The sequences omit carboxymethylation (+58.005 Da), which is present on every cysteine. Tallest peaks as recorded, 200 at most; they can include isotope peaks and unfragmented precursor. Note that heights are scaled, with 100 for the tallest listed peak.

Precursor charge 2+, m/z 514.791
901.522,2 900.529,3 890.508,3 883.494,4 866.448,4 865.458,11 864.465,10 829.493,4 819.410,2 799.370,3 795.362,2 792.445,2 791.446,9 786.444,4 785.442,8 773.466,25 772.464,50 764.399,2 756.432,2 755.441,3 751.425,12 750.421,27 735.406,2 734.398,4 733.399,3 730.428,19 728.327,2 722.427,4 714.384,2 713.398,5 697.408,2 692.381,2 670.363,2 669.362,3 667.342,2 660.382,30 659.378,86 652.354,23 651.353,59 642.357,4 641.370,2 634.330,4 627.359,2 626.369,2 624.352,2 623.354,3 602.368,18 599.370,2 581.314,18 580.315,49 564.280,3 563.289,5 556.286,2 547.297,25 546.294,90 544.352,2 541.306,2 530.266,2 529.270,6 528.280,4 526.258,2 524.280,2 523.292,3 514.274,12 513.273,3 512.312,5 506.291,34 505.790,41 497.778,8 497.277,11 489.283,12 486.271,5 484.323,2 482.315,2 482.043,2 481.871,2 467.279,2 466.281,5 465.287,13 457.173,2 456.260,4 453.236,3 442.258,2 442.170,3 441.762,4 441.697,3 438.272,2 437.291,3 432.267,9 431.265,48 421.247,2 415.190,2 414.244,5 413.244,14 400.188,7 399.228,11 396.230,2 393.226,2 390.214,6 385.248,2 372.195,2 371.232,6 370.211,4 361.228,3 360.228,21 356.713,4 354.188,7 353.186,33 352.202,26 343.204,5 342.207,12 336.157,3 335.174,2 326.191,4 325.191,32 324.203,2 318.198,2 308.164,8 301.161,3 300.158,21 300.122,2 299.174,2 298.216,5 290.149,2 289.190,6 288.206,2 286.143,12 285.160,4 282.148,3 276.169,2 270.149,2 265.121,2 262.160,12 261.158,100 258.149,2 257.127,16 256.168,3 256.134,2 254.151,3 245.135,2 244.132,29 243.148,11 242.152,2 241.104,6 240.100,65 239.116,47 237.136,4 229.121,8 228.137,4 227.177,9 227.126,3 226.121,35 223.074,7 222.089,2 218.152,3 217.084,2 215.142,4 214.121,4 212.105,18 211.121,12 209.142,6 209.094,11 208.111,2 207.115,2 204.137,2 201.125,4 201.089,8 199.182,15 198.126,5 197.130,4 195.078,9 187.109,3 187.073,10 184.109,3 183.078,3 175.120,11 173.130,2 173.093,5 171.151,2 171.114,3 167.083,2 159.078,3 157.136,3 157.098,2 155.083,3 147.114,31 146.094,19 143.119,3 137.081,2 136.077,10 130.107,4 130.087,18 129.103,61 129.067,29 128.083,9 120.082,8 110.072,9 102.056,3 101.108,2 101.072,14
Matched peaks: 147.114 -> y(1), 261.158 -> y(2), 360.228 -> y(3), 431.265 -> y(4), 546.294 -> y(5), 659.378 -> y(6), 772.464 -> y(7), 900.529 -> y(8), 257.127 -> b(2), 370.211 -> b(3), 669.362 -> b(6), 129.103 -> y(1)-18, 130.087 -> y(1)-17, 243.148 -> y(2)-18, 244.132 -> y(2)-17, 343.204 -> y(3)-17, 528.280 -> y(5)-18, 529.270 -> y(5)-17, 641.370 -> y(6)-18, 642.357 -> y(6)-17, 755.441 -> y(7)-17, 883.494 -> y(8)-17, 441.762 -> y(8)-18^2, 239.116 -> b(2)-18, 240.100 -> b(2)-17, 352.202 -> b(3)-18, 353.186 -> b(3)-17, 465.287 -> b(4)-18, 580.315 -> b(5)-18, 651.353 -> b(6)-18, 750.421 -> b(7)-18, 864.465 -> b(8)-18, 865.458 -> b(8)-17, 101.072 -> a(1), 505.790 -> precursor-18^2, 143.119 -> int(AV-28), 159.078 -> int(DA-28), 171.114 -> int(AV), 187.073 -> int(DA), 199.182 -> int(II-28), 201.125 -> int(ID-28), 214.121 -> int(VN), 227.177 -> int(II), 229.121 -> int(ID), 242.152 -> int(QI), 285.160 -> int(AVN), 286.143 -> int(DAV), 300.158 -> int(IDA), 342.207 -> int(IID), 399.228 -> int(IDAV), 400.188 -> int(DAVN), 413.244 -> int(IIDA), 101.108 -> K immonium, 130.107 -> y(1)-18 M+1, 241.104 -> b(2)-17 M+1, 245.135 -> y(2)-17 M+1, 262.160 -> y(2) M+1, 301.161 -> int(IDA) M+1, 354.188 -> b(3)-17 M+1, 361.228 -> y(3) M+1, 414.244 -> int(IIDA) M+1, 432.267 -> y(4) M+1, 506.291 -> precursor-18^2 M+1, 547.297 -> y(5) M+1, 581.314 -> b(5)-18 M+1, 652.354 -> b(6)-18 M+1, 660.382 -> y(6) M+1, 670.363 -> b(6) M+1, 751.425 -> b(7)-18 M+1, 773.466 -> y(7) M+1
ID: QQIIDAVNK [firm, 99%]
Calculated monoisotopic mass: 1027.5662 Da | Backbone bonds with an ion: 8 of 8 | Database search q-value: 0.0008 | Precursor neutral mass: 1027.567 Da | Order not shown by the fragments: none

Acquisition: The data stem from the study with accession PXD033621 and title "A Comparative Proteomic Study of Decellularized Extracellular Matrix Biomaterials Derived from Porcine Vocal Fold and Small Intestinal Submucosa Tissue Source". This one is from Sus scrofa. Experimental condition: material: small intestinal submucosa; treatment: decellularized (commercial). Enzyme: trypsin. Instrument: Orbitrap Fusion.